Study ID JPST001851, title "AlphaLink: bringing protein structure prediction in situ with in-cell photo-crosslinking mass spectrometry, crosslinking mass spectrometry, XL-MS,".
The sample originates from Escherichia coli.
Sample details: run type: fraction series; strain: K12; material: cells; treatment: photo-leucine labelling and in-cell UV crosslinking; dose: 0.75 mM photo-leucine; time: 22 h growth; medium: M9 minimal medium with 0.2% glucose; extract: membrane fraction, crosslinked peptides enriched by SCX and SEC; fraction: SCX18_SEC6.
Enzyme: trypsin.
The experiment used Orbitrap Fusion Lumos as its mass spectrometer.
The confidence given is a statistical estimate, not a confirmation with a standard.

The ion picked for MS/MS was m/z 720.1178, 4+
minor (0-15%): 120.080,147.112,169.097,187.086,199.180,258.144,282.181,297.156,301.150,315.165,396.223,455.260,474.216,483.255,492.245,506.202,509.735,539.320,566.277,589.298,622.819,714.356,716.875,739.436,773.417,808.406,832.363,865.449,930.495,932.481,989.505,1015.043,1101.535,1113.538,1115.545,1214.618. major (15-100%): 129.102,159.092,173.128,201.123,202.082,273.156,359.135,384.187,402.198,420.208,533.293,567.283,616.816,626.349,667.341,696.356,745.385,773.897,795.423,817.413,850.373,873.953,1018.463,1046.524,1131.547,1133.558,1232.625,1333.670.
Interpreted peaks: imm(F) 120.080, y1-H2O 129.102, y1 147.112, imm(W) 159.092, internal-PA 169.097, internal-LS-CO 173.128, internal-LS 201.123, internal-SGG 202.082, y2-H2O 258.144, internal-PAL 282.181, internal-SGGV 301.150, internal-LSGG 315.165, b3 359.135, y4-H2O 402.198, y4 420.208, b8^2 474.216, internal-FSKE 492.245, b4 506.202, b9^2 509.735, y5 533.293, internal-PALLSG 539.320, b10^2 566.277, y11^2 567.283, y12^2 616.816, b11^2 622.819, y13^2 667.341, y6 696.356, b14-H2O^2 714.356, y14^2 716.875, y15^2 745.385, y16^2 773.897, y7 795.423, y17-H2O^2 808.406, y17^2 817.413, b7-H2O 832.363, b7 850.373, y18-NH3^2 865.449, y18^2 873.953, y19^2 930.495, y8 932.481, y9 989.505, b9 1018.463, y10 1046.524, b10-H2O 1113.538, y11-H2O 1115.545, b10 1131.547, y11 1133.558, y12-H2O 1214.618, y12 1232.625, y13 1333.670
Putative peptide: DGWFSKEPALLSGGVTVSGGHVYIGSEK
Reliability: near certain, 99%
Share of listed intensity explained: 88%
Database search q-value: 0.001
Source protein: Outer membrane protein assembly factor BamB (bamB, P77774)
Species: Escherichia coli
Measured neutral mass: 2876.442 Da